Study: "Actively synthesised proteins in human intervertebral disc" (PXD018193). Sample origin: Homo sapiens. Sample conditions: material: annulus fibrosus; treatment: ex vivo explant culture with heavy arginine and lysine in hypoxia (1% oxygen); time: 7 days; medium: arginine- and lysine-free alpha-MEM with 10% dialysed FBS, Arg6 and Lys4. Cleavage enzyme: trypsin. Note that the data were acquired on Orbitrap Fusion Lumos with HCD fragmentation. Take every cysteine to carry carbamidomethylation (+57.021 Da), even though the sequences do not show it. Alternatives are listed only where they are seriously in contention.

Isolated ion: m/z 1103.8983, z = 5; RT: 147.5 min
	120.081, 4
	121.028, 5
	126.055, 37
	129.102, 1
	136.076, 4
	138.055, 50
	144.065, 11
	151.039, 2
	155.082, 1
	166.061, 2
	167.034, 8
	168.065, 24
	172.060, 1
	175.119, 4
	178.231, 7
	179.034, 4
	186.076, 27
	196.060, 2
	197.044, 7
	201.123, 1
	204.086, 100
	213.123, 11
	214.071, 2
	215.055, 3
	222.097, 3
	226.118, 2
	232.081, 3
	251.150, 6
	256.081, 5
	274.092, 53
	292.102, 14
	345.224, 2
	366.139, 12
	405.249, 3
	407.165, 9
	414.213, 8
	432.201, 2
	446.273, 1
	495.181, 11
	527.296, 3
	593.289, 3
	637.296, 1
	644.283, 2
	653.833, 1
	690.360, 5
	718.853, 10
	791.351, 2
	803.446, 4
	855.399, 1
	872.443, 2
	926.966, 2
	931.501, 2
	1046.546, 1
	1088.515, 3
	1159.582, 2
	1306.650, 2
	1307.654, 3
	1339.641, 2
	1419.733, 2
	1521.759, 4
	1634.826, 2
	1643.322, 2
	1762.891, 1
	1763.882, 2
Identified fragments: none
Candidates, best first: unassigned